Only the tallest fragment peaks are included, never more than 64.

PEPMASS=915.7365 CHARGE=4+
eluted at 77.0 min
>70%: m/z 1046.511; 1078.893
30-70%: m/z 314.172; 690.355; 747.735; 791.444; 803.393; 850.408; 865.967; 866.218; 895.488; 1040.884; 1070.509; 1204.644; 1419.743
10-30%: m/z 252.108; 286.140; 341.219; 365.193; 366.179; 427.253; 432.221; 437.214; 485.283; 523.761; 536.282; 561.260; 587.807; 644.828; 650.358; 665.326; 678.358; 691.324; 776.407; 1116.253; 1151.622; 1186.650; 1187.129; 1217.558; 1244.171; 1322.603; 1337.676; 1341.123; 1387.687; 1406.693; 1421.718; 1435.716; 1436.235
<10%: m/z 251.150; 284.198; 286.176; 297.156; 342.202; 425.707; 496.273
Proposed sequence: AEIINHLADLLTDQREEILLANKKDLEEAEGR [good]
PTMs: none; Calculated monoisotopic mass: 3658.9166 Da; Precursor error: +0.1 ppm; Backbone bonds with an ion: 11 of 31; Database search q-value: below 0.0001
Ion assignments: 432.221 (y4); 561.260 (y5); 803.393 (y7); 1046.511 (y9); 523.761 (y9(2+)); 587.807 (y10(2+)); 644.828 (y11(2+)); 747.735 (y19(3+)); 1116.253 (y29(3+)); 314.172 (b3); 427.253 (b4); 678.358 (b6); 791.444 (b7); 1419.743 (b13); 1186.650 (b21(2+)); 286.176 (a3); 650.358 (a6); 341.219 (int(IIN)); 342.202 (int(DLL)); 365.193 (int(INH)); 437.214 (int(HLAD))

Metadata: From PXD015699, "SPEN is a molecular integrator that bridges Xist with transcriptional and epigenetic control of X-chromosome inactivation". The biological source of the sample is Mus musculus. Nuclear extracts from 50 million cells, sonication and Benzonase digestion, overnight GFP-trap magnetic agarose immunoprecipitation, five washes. Conditions of this sample: material: nuclear extract; extract: GFP-trap immunoprecipitate. Proteolysis was carried out with trypsin. Spectra were recorded on Q Exactive HF-X using HCD fragmentation.